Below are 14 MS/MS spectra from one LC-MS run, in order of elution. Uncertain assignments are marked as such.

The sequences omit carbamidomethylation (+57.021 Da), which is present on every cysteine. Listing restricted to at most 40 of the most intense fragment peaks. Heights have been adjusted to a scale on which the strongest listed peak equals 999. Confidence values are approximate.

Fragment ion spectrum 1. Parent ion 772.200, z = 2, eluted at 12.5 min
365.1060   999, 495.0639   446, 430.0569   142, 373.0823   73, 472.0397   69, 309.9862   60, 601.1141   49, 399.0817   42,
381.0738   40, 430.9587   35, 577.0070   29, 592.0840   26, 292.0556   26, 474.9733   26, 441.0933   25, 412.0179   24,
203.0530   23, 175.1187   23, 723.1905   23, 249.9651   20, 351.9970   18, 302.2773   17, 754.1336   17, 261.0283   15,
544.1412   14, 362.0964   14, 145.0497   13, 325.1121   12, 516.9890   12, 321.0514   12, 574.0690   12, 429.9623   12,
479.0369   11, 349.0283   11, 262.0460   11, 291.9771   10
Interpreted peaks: -
Possible identities: no peptide assigned
Measured neutral mass: 1542.385 Da

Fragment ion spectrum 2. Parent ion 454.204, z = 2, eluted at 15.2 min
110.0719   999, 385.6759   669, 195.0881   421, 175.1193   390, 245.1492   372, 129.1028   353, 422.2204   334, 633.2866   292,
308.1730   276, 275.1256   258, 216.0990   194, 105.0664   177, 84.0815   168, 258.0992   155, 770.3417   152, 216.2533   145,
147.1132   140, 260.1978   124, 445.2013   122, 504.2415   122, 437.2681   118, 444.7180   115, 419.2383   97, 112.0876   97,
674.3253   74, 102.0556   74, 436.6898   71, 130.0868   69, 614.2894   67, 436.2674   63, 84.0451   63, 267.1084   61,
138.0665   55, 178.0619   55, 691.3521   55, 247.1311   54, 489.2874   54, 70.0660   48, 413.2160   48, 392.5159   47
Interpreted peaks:
mz,ion
110.0719,immonium H
385.6759,y6++
175.1193,y1
633.2866,y5
275.1256,b2
770.3417,y6
445.2013,prec-H2O++
504.2415,y4
112.0876,immonium R-NH3
102.0556,immonium E
84.0451,immonium E-H2O
267.1084,b4++
247.1311,a2
Possible identities:
  HHEEAER - 0.85
Chemical formula: C36H54N14O14 | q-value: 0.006 | Measured neutral mass: 906.393 Da

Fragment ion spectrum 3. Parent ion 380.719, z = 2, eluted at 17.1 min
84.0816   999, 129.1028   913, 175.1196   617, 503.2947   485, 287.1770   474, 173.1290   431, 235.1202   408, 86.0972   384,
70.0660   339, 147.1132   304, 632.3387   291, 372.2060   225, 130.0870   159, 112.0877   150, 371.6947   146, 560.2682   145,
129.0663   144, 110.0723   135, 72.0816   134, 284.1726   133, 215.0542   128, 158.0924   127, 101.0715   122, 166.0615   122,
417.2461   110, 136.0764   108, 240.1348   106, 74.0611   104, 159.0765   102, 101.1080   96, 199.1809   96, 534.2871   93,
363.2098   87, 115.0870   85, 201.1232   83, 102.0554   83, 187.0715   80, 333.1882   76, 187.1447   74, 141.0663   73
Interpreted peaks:
mz,ion
84.0816,immonium K-NH3
175.1196,y1
503.2947,y5
287.1770,a3
86.0972,immonium L/I
632.3387,y6
372.2060,prec-NH3++
112.0877,immonium R-NH3
158.0924,y1-NH3
240.1348,b2-H2O
74.0611,immonium T
101.1080,a1
102.0554,immonium E
333.1882,y3
Possible identities:
  KEGLTGR - 0.80
Measured neutral mass: 759.423 Da

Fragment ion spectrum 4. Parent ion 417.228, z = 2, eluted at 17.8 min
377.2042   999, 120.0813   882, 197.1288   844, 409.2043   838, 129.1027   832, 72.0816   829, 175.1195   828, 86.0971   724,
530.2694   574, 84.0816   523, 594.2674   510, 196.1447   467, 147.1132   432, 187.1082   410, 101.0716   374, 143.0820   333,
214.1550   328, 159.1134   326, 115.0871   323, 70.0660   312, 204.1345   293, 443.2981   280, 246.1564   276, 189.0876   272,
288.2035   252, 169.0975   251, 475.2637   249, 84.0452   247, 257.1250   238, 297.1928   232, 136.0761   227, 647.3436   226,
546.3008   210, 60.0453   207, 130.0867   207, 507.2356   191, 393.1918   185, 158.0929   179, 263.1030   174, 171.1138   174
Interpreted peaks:
mz,ion
72.0816,immonium V
175.1195,y1
187.1082,b2
101.0716,immonium Q
159.1134,a2
169.0975,b2-H2O
475.2637,y4
84.0452,immonium Q-NH3
647.3436,y6
546.3008,y5
60.0453,immonium S
158.0929,y1-NH3
Possible identities:
  VSTAQATR - 0.80
Measured neutral mass: 832.441 Da

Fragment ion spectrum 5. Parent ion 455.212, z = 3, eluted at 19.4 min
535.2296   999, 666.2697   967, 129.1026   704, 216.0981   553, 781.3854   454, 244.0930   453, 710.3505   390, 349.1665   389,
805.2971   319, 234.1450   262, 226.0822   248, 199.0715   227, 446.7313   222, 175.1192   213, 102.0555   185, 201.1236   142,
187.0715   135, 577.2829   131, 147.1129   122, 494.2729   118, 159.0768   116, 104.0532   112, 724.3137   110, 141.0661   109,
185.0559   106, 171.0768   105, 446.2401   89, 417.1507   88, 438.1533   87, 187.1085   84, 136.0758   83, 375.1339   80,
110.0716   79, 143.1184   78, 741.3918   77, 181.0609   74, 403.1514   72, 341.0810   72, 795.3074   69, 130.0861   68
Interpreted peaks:
mz,ion
129.1026,y1-H2O
102.0555,immonium E
201.1236,a2
147.1129,y1
130.0861,y1-NH3
Possible identities:
  VEDVDESEGKEK - 0.55
  DQESWGVGRDSK - 0.10
Different peptides fit this precursor.
Measured neutral mass: 1362.614 Da

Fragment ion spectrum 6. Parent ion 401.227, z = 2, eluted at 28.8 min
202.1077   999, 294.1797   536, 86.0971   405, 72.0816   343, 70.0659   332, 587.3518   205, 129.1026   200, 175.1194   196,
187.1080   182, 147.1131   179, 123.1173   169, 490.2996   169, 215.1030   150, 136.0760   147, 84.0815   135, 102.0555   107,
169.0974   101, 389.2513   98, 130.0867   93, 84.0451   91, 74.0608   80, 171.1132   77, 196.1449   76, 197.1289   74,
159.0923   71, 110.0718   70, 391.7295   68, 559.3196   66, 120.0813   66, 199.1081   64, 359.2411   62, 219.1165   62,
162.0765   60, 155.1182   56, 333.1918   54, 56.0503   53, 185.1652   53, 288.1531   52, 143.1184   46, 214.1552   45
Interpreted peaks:
mz,ion
294.1797,y5++
86.0971,immonium L/I
72.0816,immonium V
70.0659,immonium P
587.3518,y5
175.1194,y1
187.1080,a2
490.2996,y4
215.1030,b2
389.2513,y3
74.0608,immonium T
171.1132,PT-CO internal
199.1081,PT internal
Possible identities:
  VDPTLTR - 0.50
Measured neutral mass: 800.439 Da

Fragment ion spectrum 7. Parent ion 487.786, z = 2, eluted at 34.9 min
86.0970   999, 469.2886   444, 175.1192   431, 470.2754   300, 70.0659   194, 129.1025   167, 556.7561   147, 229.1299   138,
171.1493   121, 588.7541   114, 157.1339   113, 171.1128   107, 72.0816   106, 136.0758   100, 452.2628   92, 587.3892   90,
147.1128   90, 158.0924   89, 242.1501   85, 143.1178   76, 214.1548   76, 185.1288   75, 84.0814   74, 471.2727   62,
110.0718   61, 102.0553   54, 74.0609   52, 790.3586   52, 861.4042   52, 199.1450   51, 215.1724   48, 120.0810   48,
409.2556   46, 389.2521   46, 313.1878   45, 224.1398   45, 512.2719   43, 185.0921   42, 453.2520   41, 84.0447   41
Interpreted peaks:
mz,ion
86.0970,immonium L/I
175.1192,y1
72.0816,immonium V
452.2628,y8++
587.3892,y5
158.0924,y1-NH3
74.0609,immonium T
389.2521,y3
84.0447,immonium Q-NH3
Possible identities:
  ASTQVVTLR - 0.55
Measured neutral mass: 973.557 Da

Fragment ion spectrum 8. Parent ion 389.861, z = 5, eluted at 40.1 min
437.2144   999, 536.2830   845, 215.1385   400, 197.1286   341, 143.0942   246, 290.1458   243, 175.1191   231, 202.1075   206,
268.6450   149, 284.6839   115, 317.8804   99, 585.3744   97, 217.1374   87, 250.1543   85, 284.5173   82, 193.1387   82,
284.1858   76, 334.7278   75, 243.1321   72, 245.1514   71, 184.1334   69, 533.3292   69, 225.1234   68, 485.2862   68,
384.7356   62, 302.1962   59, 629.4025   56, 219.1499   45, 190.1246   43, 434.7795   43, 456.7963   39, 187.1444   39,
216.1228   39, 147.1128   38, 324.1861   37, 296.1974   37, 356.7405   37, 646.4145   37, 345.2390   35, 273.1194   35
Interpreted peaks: -
Possible identities: no peptide assigned
Measured neutral mass: 1944.269 Da

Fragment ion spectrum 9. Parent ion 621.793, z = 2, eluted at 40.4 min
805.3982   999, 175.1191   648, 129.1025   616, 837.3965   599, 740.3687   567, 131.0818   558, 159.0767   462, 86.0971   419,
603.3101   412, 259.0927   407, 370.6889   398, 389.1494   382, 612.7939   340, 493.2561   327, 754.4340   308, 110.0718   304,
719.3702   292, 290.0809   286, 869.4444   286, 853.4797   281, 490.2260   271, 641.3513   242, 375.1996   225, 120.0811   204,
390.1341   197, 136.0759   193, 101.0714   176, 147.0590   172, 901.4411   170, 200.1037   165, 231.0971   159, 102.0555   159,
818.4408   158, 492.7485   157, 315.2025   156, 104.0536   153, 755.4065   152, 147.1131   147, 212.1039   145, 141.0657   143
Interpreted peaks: -
Possible identities: unidentified
Measured neutral mass: 1241.571 Da

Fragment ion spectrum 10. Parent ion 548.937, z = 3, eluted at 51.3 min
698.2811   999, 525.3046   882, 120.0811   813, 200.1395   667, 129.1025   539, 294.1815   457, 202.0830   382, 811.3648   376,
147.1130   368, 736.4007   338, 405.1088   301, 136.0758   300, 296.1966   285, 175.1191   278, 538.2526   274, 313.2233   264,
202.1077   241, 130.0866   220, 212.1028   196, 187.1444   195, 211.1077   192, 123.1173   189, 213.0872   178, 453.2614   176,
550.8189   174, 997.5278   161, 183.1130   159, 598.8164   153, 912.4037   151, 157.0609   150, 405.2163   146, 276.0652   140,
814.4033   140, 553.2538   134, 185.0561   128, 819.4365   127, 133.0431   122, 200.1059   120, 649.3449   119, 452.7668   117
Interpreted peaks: -
Possible identities: no reliable match
Measured neutral mass: 1643.789 Da

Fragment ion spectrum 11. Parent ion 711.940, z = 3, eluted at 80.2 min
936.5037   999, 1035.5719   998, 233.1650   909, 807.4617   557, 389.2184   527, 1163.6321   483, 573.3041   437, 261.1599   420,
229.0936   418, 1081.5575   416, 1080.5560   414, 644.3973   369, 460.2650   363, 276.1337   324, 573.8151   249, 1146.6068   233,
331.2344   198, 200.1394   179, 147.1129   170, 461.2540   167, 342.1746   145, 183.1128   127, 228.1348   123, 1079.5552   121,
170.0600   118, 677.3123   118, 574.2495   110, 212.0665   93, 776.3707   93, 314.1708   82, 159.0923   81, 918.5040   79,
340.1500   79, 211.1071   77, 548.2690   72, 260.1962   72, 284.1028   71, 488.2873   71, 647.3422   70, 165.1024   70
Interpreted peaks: -
Possible identities: unassigned
Measured neutral mass: 2132.798 Da

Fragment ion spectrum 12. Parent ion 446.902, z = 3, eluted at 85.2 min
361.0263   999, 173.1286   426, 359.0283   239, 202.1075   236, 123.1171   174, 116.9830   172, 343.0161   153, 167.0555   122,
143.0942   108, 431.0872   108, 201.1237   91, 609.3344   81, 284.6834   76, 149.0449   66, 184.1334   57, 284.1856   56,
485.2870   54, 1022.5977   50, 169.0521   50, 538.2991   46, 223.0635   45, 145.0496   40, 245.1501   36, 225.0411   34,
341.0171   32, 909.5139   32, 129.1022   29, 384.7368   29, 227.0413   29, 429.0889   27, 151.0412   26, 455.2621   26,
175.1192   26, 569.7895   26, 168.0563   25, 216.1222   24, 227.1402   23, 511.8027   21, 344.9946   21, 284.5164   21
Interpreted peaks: -
Possible identities: no confident match
Measured neutral mass: 1337.684 Da

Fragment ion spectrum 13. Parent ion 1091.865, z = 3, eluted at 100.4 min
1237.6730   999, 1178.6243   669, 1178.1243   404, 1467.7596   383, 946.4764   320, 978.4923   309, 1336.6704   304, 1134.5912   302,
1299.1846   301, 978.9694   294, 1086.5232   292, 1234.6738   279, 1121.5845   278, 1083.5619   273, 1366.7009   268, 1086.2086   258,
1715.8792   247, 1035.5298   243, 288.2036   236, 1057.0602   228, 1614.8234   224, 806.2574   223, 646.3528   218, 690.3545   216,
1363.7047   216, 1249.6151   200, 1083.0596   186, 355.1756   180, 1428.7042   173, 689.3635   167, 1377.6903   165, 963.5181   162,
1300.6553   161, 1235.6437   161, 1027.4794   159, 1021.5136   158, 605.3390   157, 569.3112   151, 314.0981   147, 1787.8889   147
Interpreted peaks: -
Possible identities: unknown
Measured neutral mass: 3272.573 Da

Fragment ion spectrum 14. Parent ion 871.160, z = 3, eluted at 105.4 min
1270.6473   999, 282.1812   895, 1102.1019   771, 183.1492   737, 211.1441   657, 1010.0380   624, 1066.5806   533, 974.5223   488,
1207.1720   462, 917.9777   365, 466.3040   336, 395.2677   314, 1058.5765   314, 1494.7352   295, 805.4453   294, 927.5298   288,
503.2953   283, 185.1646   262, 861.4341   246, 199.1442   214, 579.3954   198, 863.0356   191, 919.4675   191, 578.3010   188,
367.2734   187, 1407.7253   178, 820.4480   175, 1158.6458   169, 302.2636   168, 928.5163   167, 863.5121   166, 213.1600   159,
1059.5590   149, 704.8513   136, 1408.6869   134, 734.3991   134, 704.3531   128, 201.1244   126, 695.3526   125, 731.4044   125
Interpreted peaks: -
Possible identities: not identified
Measured neutral mass: 2610.458 Da

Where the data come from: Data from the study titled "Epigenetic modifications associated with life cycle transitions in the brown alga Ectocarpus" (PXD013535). The biological source of the sample is Ectocarpus siliculosus. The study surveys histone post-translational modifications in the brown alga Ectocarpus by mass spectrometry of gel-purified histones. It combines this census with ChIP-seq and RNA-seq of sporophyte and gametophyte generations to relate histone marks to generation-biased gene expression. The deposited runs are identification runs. Histones acid-extracted from isolated nuclei, TCA-precipitated, separated on 14% SDS-PAGE; bands excised and digested with trypsin/LysC (or chymotrypsin, ArgC, elastase); nanoLC-MS/MS on Q Exactive HF-X or TripleTOF 6600, Mascot search. The proteins had been digested by trypsin. Acquisition: HCD on Q Exactive HF-X.